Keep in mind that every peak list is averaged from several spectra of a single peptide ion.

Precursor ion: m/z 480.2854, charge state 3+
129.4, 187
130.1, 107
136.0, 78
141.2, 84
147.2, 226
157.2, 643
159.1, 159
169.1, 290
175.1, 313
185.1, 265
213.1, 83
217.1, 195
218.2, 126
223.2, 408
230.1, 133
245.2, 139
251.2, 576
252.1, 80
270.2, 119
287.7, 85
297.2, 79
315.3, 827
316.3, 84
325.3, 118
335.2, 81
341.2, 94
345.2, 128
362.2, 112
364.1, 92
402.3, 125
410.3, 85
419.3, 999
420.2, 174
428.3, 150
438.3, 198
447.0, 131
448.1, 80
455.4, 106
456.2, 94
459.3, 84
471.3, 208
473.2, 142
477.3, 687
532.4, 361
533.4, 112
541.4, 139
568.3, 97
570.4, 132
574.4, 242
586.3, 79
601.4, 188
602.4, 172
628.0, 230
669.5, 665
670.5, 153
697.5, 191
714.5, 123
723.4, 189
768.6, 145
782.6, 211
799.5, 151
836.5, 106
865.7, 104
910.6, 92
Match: HIPEPPAGVIIPAK 99%
Calculated monoisotopic mass: 1437.8344 Da
Cleavages seen: 11 of 13
Order not shown by the fragments: H1-I2, P12-A13
Ions assigned: 147.2: y1, 175.1: b3²⁺, 223.2: a2, 251.2: b2, 287.7: b5²⁺, 297.2: y3-H2O, 315.3: y3, 428.3: y4, 459.3: b4-H2O, 477.3: b4, 541.4: y5, 574.4: b5, 697.5: y7, 768.6: y8, 799.5: b8, 865.7: y9

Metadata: In terms of species, the sample is from Zea mays. How were the ions fragmented? By HCD. Fragments were measured at unit resolution, so match them within 0.5 m/z.